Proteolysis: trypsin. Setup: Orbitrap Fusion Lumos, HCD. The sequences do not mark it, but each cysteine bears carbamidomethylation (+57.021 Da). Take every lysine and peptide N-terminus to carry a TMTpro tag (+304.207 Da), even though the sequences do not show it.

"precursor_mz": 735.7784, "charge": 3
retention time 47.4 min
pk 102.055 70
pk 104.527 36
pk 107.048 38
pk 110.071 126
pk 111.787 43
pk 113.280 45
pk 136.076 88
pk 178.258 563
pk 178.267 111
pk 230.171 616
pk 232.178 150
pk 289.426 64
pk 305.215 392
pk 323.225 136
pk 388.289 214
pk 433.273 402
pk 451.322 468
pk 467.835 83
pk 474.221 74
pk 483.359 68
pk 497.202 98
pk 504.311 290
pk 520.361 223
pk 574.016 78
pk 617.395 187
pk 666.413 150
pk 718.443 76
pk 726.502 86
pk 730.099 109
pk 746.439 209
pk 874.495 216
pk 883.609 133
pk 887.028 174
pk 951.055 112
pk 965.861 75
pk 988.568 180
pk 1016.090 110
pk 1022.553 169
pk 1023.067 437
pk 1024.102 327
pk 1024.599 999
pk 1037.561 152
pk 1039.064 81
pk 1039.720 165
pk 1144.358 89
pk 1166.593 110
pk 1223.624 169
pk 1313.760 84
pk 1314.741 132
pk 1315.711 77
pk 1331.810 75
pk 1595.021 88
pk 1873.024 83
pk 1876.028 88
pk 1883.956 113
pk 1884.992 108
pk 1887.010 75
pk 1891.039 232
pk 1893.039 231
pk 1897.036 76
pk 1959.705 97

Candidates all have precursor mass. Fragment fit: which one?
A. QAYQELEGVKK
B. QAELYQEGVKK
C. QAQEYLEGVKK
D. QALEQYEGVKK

D, namely QALEQYEGVKK. b and y ions matched to peaks: 10 for A, 11 for B, 10 for C and 14 for D.

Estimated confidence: confident, 99%
Annotation:
m/z 102.055: immonium E
m/z 136.076: immonium Y
m/z 305.215: tag ion
m/z 433.273: b1
m/z 451.322: y1
m/z 504.311: b2
m/z 520.361: y4(2+)
m/z 617.395: b3
m/z 666.413: y6(2+)
m/z 718.443: a4
m/z 730.099: precursor-NH3(3+)
m/z 746.439: b4
m/z 874.495: b5
m/z 887.028: y10(2+)
m/z 1037.561: b6
m/z 1039.720: y4
m/z 1166.593: b7
m/z 1223.624: b8
m/z 1331.810: y6